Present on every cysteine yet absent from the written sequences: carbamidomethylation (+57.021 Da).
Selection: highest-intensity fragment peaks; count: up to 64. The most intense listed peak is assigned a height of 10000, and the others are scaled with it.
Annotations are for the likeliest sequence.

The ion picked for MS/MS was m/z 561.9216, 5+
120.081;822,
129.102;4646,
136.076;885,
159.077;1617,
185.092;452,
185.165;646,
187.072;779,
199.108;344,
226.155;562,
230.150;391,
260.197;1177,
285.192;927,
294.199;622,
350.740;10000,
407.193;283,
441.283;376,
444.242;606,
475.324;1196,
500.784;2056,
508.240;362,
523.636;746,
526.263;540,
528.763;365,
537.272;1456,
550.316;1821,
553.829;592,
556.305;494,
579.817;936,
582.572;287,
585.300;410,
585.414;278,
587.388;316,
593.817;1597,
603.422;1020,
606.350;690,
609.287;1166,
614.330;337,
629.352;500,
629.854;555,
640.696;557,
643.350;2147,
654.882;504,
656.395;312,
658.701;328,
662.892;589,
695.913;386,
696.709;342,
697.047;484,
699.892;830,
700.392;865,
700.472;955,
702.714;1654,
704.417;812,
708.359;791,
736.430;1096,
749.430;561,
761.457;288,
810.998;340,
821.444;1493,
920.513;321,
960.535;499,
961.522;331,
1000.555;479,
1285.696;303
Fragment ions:
350.740  y6++
643.350  b11++
702.714  b18+++
159.077  a2
593.817  b10++
537.272  b9++
475.324  y4
260.197  y2
603.422  y5
700.472  y6
136.076  imm(Y)
700.392  b12++ iso1
699.892  b12++
704.417  y12++
187.072  b2
553.829  y9++
226.155  int. PK
749.430  b13++
654.882  y11++
585.300  b10-NH3++
230.150  int. TK
441.283  int. PKSK
528.763  b9-NH3++
508.240  int. TKYD
1285.696  b11
407.193  int. KYD
585.414  y5-H2O
Proposed peptide: DAPKERYVNLVIVTTKYDPKSKKL [90%]
Mods: none | Mass error: -3.0 ppm | Share of listed intensity explained: 53% | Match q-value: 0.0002 | Source protein: Protein 4.1 homolog isoform X1 (LOC113494423, A0A7E5VJS5) | Order not fixed by the main ion series: D1-A2, P3-N9, K16-D18, S21-K22, K23-L24

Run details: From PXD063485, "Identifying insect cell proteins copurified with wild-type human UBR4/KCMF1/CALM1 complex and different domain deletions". Source organism: Trichoplusia ni. Peptides were produced with Asp-N as the protease. Instrument = Orbitrap Exploris 480; fragmentation = HCD.